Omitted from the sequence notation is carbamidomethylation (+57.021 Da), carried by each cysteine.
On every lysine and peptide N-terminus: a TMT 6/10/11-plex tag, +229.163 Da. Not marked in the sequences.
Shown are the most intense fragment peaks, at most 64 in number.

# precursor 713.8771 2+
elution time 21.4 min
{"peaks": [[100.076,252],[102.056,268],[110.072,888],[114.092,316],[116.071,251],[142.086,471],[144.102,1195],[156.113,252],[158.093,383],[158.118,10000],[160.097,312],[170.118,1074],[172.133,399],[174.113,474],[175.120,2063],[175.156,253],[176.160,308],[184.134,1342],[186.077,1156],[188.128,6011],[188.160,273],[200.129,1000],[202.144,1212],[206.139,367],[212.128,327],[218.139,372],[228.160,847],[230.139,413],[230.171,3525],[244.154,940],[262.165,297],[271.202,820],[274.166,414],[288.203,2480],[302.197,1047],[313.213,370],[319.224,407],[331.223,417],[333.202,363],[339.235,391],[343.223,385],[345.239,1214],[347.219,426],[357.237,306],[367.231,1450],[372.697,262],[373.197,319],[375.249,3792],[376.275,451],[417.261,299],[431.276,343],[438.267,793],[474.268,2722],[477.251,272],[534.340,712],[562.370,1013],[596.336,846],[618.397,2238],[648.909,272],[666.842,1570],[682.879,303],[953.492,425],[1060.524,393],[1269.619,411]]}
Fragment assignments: y1 175.120; y2 288.203; y4 474.268; y10 1060.524; b1 367.231; b2 438.267; b4 596.336; b7 953.492; b7(2+) 477.251; y1-NH3 158.093; a1 339.235; Imm-E 102.056; Imm-H 110.072; intact tag 230.171
Top candidate: HATGIEDGELR [0.98]
Molecular formula: C57[13C]4H100N17[15N]O21
Monoisotopic mass: 1425.7415 Da
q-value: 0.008
Protein's organism: Mus musculus

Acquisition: The sample was obtained from Mus musculus. Recorded for this sample: strain: C57BL/6 background; material: tibialis anterior muscle; health: mixed: healthy and Duchenne muscular dystrophy models; time: 16 weeks of age; multiplexed genotypes: wild type, mdx, mdx52 (3 mice each); fraction: IEF fraction 60. Protein digestion was performed with trypsin. Recorded with HCD fragmentation (instrument: Q Exactive).